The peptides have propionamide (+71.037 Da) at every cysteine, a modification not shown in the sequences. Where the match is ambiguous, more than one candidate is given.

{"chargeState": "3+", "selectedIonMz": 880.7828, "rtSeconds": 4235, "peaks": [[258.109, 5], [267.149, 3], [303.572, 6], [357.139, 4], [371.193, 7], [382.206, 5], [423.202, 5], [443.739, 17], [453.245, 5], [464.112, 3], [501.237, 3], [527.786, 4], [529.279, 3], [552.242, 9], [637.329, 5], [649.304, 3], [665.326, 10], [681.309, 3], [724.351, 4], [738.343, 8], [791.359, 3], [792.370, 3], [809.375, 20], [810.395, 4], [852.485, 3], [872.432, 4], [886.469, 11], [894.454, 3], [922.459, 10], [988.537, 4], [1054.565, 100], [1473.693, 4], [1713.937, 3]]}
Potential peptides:
* FFQELPGSDPGLNAIPAPSAAASAVGR	weak, 60%
* none of these	weak, 40%
Fragment assignments:
* 258.109 = int(QE)
* 267.149 = a2
* 357.139 = int(PGSD)
* 371.193 = int(QEL)
* 382.206 = int(PGLN)
* 423.202 = b3
* 443.739 = y10++
* 453.245 = int(PGLNA)
* 527.786 = y12++
* 552.242 = b4
* 637.329 = a5
* 665.326 = b5
* 886.469 = y10
* 1054.565 = y12
* 1473.693 = b14

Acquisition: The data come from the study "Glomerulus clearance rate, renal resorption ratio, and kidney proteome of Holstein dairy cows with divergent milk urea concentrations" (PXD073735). Derived from Bos taurus. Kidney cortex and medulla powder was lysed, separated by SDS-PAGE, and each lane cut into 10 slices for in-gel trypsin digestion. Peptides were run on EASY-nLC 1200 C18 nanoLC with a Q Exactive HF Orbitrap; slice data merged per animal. Recorded for this sample: strain: German Holstein; material: kidney cortex and medulla; medium: total mixed ration, 15% crude protein. Peptides were produced with trypsin as the protease. The measurements were made on Q Exactive HF.